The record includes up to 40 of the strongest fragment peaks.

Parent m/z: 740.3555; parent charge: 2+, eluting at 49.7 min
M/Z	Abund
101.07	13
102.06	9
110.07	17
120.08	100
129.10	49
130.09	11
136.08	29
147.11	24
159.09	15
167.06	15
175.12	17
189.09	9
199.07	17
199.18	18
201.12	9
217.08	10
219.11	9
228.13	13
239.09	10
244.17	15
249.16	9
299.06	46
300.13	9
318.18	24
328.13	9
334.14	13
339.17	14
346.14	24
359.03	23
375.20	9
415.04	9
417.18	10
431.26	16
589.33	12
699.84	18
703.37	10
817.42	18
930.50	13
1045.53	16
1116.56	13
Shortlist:
  ESFADLNNSALGNK: 99%
Elemental formula: C62H98N18O24; Precursor mass error: -2.5 ppm; Bond coverage: 10 of 13; Peptide ends: one end was not made by the enzyme
Labelled peaks:
- a(1), 102.06
- imm(F), 120.08
- y(1)-18, 129.10
- y(1)-17, 130.09
- y(1), 147.11
- a(2), 189.09
- b(2)-18, 199.07
- b(2), 217.08
- internal-FA, 219.11
- internal-LN, 228.13
- y(3), 318.18
- internal-FAD, 334.14
- b(3)-18, 346.14
- b(4)-18, 417.18
- y(4), 431.26
- y(6), 589.33
- y(7), 703.37
- y(8), 817.42
- y(9), 930.50
- y(10), 1045.53
- y(11), 1116.56

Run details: Species sampled: Drosophila melanogaster. The digesting enzyme was trypsin. Fragmentation by HCD; spectra measured on Q Exactive.